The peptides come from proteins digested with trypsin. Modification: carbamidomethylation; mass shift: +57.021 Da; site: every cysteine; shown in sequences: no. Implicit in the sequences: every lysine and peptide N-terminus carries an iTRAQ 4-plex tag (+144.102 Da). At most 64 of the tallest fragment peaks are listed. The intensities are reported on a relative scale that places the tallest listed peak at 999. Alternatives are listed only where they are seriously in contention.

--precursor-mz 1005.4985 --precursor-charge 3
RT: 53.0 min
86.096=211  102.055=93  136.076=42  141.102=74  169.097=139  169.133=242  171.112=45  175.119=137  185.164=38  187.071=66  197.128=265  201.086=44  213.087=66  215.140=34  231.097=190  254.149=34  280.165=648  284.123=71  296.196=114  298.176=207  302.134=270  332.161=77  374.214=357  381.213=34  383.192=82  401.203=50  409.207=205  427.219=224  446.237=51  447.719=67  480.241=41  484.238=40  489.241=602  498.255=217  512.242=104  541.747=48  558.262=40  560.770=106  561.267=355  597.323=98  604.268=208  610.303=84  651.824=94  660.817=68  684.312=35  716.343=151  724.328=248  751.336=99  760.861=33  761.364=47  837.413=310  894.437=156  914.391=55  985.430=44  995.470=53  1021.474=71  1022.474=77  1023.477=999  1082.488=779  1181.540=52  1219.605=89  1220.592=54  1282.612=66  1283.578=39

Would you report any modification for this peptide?
Yes, it bears deamidation on N22.

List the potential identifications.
{"TAEDYLGEPVTEAVITVPAYFN(+0.98)DAQR": "very high, 99%"}

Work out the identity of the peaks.
1023.477 b8
1082.488 y9
280.165 int. PVT-18
489.241 y4
374.214 y3
561.267 b4
837.413 b6
302.134 int. TEA
197.128 int. PV
724.328 b5
169.133 int. PV-28
427.219 int. EPVT
498.255 int. PVTEA
86.096 immonium L/I
604.268 y5
298.176 int. PVT
231.097 int. TE
894.437 b7
169.097 int. PA
175.119 y1
751.336 y6
597.323 int. PVTEAV
102.055 immonium E
1219.605 b10
383.192 int. GEPV
332.161 int. PAY
141.102 int. PA-28
284.123 int. GEP
187.071 int. GE
213.087 int. TE-18
1282.612 y11
914.391 y7
1181.540 y10
446.237 b3
401.203 int. VTEA
541.747 y9(2+)
171.112 int. LG
201.086 int. AE
985.430 y8
136.076 immonium Y
215.140 int. IT

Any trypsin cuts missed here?
None present.